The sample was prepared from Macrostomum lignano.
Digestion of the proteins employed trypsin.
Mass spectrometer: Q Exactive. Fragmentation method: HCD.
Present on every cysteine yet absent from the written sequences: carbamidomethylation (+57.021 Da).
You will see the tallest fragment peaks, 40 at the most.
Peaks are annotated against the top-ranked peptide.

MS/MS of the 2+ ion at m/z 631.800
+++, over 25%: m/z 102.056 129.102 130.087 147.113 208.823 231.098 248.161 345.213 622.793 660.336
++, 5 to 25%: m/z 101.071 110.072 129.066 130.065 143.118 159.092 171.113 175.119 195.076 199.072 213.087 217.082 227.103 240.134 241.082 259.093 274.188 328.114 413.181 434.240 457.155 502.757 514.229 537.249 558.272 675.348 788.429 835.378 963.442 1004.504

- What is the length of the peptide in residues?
  The peptide is 10 residues long.

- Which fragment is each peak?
  102.056 is a1, 129.102 is y1-H2O, 130.087 is y1-NH3, 147.113 is y1, 159.092 is imm W, 199.072 is int. ES-H2O, 217.082 is int. ES, 227.103 is int. PE, 231.098 is a2, 241.082 is b2-H2O, 248.161 is y2, 259.093 is b2, 328.114 is b3-H2O, 413.181 is int. PEW, 434.240 is y3, 457.155 is b4-H2O, 502.757 is y8^2, 514.229 is int. PEWT, 558.272 is y9-H2O^2, 622.793 is precursor-H2O^2, 660.336 is y5, 788.429 is y6, 1004.504 is y8

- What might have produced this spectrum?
  EESEKPEWTK - confident

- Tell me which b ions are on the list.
  b2.

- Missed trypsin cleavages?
  No.

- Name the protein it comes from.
  Troponin I (A0A1I8G0Y2), residues 383 to 392; the same sequence is also encoded elsewhere (other genes: 4).